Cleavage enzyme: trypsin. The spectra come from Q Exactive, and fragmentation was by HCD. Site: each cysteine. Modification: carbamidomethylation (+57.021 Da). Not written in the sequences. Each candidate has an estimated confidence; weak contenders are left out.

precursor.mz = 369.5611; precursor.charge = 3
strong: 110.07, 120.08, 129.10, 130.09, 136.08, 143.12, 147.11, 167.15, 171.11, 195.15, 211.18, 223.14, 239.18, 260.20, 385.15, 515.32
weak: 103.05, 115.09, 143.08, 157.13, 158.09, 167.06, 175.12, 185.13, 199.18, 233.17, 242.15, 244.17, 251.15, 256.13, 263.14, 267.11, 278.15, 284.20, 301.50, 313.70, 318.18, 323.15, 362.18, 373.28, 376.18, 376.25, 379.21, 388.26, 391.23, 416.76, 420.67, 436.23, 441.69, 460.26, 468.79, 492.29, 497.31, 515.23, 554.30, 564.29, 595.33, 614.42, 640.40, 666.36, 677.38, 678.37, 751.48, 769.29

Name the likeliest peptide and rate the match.
AVNAHLQILK (0.99)

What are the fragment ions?
imm H 110.07, y1-18 129.10, y1-17 130.09, a2 143.12, y1 147.11, b2 171.11, y2 260.20, internal-NAH 323.15, y3 373.28, y6^2+ 376.25, internal-HLQ 379.21, internal-NAHL 436.23, y8^2+ 468.79, internal-HLQI 492.29, y5 614.42, y6 751.48

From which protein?
MICOS complex subunit MIC60 (IMMT, A0A8V0Z4N2, Gallus gallus), residues 235 to 244 (shared; other genes: 1).

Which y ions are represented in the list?
y1, y2, y3, y5, y6 and y8.

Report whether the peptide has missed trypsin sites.
Zero missed sites.